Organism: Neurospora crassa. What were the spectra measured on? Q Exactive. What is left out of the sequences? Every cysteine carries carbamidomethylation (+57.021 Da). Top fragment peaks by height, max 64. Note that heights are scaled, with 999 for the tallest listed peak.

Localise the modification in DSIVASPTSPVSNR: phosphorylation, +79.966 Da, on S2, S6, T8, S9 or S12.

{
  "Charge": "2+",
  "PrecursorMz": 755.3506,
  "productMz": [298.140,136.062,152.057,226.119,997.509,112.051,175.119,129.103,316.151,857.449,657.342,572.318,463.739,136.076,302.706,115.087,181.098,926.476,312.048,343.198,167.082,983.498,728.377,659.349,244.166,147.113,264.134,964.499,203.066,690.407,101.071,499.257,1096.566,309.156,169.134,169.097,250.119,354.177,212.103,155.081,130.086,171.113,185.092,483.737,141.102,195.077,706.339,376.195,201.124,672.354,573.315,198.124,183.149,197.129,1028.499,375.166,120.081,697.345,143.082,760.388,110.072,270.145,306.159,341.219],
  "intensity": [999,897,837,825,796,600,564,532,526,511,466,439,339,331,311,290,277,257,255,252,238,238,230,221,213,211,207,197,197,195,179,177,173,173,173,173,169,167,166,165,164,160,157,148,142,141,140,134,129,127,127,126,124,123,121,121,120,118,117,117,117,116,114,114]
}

The modification is on S6: DSIVAS[Phospho]PTSPVSNR. It is S6, and not T8, that fits y7 at 760.388 and y8 at 857.449. A fit to y6 at 659.349, y7 at 760.388 and y8 at 857.449 is obtained with S6 and not with S9. The site that agrees with b2 at 203.066 and b3 at 316.151 is S6 and not S2.

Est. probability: 99%
Fragment ions:
  175.119 y1
  203.066 b2
  298.140 b3-H2O
  316.151 b3
  376.195 y3
  463.739 y9-H3PO4 2+
  499.257 y10-H3PO4 2+
  572.318 y5
  573.315 y5 isotope
  659.349 y6
  760.388 y7
  857.449 y8
  926.476 y9-H3PO4
  997.509 y10-H3PO4
  1096.566 y11-H3PO4